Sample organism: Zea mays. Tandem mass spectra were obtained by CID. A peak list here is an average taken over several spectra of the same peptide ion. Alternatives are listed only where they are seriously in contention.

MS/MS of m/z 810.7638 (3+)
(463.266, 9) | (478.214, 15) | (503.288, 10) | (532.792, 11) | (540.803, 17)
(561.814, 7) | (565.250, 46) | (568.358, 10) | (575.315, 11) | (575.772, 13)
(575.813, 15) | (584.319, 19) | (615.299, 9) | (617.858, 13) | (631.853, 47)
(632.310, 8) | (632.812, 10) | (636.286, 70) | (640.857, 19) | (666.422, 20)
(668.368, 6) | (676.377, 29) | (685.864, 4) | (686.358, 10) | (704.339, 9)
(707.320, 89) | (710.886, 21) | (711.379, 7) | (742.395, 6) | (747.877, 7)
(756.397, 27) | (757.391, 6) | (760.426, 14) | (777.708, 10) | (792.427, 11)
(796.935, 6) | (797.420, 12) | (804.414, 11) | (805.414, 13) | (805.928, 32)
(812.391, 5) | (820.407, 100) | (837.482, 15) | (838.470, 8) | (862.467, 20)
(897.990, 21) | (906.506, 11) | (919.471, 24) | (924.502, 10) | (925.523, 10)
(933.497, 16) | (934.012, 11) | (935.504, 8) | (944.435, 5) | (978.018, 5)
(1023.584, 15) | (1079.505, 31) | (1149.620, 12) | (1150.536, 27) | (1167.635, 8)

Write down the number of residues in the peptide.
Length: 24 residues.

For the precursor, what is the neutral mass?
Take the m/z, subtract 1.00728, multiply what remains by 3, and you get 2429.270 Da.

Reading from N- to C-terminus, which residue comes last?
R = arginine.

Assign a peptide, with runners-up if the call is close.
1. RPTVLVGNSVGSLAC[Carbamidomethyl]VIAASESSR (99%)

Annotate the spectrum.
y8 = 820.407, y7 = 707.320, y6 = 636.286, b13-H2O^2 = 631.853, y5 = 565.250, b16^2 = 805.928, y10 = 1079.505, b14^2 = 676.377, y11 = 1150.536, b15^2 = 756.397, y9 = 919.471, b18^2 = 897.990, b6 = 666.422, b17^2 = 862.467, b12^2 = 584.319, b13^2 = 640.857, b11^2 = 540.803, b19^2 = 933.497, b8 = 837.482, y4 = 478.214, b10 = 1023.584, b12-NH3^2 = 575.813, y11^2 = 575.772, b12-H2O = 1149.620, b16-NH3^2 = 797.420, b19^2 M+1 = 934.012, b12-H2O^2 = 575.315, b9-H2O = 906.506, y12^2 M+1 = 632.812, b9 = 924.502, b10-H2O^2 = 503.288, y14^2 = 704.339, y12^2 = 632.310, b12 = 1167.635, b15-NH3^2 = 747.877, b16-H2O^2 = 796.935

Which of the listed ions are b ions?
b6, b8, b9, b10, b11, b12, b13, b14, b15, b16, b17, b18 and b19.

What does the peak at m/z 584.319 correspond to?
That peak, m/z 584.319, is b12^2: the first 12 residues (RPTVLVGNSVGS), charge 2+.

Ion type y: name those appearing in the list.
y4, y5, y6, y7, y8, y9, y10, y11, y12 and y14.